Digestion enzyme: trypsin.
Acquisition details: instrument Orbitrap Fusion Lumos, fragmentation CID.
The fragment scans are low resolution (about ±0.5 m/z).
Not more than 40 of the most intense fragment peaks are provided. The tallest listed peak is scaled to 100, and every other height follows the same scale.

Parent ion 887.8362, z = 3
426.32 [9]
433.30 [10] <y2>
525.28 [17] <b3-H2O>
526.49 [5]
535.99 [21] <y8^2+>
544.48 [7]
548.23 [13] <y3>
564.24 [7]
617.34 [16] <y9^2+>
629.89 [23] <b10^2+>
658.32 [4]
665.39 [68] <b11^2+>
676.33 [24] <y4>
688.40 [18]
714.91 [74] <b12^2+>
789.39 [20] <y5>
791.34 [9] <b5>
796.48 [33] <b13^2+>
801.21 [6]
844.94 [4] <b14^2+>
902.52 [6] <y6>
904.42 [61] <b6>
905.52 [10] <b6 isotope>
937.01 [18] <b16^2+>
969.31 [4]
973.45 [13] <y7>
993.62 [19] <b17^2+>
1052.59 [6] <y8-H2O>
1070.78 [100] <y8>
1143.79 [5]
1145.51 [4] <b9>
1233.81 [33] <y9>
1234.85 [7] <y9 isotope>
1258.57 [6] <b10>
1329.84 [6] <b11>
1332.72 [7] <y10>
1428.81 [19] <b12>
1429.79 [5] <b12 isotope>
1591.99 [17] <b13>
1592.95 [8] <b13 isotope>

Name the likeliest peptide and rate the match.
[+229.1629]-ESPFTLPSGLAVYPAILQDGK[+229.1629] (0.99)

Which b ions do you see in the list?
b5, b6, b9, b10, b11, b12, b13, b14, b16 and b17.

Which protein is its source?
Protein-associating with the carboxyl-terminal domain of ezrin (Scyl3, Q9DBQ7), residues 15 to 35.

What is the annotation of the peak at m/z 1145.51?
The peak at m/z 1145.51 belongs to b9, i.e. the first 9 residues (ESPFTLPSG), charge 1+.

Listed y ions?
y2, y3, y4, y5, y6, y7, y8, y9 and y10.